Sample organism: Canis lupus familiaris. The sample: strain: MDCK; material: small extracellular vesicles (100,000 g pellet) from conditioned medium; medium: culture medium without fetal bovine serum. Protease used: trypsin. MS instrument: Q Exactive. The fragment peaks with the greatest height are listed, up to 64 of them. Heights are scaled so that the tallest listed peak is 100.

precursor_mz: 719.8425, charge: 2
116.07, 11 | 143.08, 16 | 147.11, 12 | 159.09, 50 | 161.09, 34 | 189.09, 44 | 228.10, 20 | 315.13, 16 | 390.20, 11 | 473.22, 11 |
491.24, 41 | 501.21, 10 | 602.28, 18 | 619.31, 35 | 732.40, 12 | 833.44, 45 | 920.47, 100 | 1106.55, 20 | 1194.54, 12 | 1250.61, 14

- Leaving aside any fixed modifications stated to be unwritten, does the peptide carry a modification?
  Modifications to report: none.

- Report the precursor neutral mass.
  1437.670 Da, obtained as 2 × (m/z − 1.00728).

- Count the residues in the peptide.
  Residue count: 13.

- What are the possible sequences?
  STGSWSTLQTQDK
Chance of being right: 99%

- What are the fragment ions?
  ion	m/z
y1	147.11
y3	390.20
y4	491.24
y5	619.31
y6	732.40
y7	833.44
y8	920.47
y9	1106.55
y11	1250.61
b2	189.09
y5-NH3	602.28
b3-H2O	228.10
b4-H2O	315.13
b5-H2O	501.21
a2	161.09
immonium W	159.09

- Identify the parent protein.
  Complement factor B (CFB, A0A8C0RS56), residues 108 to 120.

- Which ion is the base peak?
  m/z 920.47 is labelled y8, which refers to the last 8 residues (STLQTQDK), charge 1+.

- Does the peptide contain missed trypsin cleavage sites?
  The peptide contains none.